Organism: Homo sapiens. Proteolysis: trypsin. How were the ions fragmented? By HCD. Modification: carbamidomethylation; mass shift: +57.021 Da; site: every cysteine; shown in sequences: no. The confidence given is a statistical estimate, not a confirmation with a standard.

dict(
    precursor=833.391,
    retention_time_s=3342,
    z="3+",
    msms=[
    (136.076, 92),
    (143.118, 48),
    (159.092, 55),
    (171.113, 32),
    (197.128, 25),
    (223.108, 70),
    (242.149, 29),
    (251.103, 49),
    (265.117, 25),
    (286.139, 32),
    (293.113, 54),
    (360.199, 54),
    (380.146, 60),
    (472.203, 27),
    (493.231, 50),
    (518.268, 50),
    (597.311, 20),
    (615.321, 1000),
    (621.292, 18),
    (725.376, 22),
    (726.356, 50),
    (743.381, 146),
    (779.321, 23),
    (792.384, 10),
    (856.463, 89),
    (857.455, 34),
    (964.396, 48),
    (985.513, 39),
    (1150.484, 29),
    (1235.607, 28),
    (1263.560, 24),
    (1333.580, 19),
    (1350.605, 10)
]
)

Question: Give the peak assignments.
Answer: y4 (360.20) | y6 (518.27) | y7 (615.32) | y8 (743.38) | y9 (856.46) | y10 (985.51) | y12 (1235.61) | b2 (171.11) | b3 (286.14) | b5 (472.20) | b8 (779.32) | b10 (964.40) | b11 (1150.48) | b12 (1263.56) | b13 (1350.61) | y7-H2O (597.31) | y8-H2O (725.38) | y8-NH3 (726.36) | b13-NH3 (1333.58) | a2 (143.12) | int. SY-CO (223.11) | int. LQ (242.15) | int. SY (251.10) | int. YE-CO (265.12) | int. YE (293.11) | int. SYE (380.15) | int. LSYE (493.23) | Imm-Y (136.08) | Imm-W (159.09)

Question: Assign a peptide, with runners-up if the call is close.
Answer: AVDADSGYNAWLSYELQPGTGGAR
P(correct): 98%

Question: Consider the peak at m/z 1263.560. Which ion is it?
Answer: You are looking at b12 at m/z 1263.560, which corresponds to the first 12 residues (AVDADSGYNAWL), charge 1+.

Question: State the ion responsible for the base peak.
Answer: mz=615.321; ion=y7; description=the last 7 residues (PGTGGAR), charge 1+